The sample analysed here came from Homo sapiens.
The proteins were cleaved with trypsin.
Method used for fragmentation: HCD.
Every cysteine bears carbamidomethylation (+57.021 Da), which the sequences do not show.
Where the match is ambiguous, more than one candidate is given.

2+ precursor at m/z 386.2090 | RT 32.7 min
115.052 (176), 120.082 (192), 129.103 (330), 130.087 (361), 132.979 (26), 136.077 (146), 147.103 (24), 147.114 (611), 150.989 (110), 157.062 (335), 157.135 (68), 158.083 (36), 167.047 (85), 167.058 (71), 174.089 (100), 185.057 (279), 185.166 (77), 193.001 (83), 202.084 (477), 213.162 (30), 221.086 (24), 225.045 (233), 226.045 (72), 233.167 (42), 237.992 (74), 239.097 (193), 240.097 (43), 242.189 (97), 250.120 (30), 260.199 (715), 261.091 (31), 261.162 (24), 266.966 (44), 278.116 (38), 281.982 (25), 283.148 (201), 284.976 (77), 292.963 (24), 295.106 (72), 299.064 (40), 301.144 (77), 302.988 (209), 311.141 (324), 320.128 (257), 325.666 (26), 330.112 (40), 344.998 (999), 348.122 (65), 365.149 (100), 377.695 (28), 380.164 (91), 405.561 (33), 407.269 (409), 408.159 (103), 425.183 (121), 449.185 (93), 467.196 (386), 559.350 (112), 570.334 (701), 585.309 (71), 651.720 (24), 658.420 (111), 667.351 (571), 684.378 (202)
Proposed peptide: SNYFLK (confidence 99%)
Modified residues: none; Precursor error: +9.3 ppm; Precursor neutral mass: 770.403 Da; Stretches of unproven order: none
Peaks accounted for: imm(F) 120.082; y1-H2O 129.103; y1-NH3 130.087; imm(Y) 136.077; y1 147.114; a2 174.089; b2-NH3 185.057; b2 202.084; FL-CO internal 233.167; y2-H2O 242.189; NY-CO internal 250.120; y2 260.199; FL internal 261.162; NY internal 278.116; YF-CO internal 283.148; YF internal 311.141; b3-NH3 348.122; b3 365.149; precursor-NH3++ 377.695; y3 407.269; NYF internal 425.183; y4 570.334; y5-NH3 667.351; y5 684.378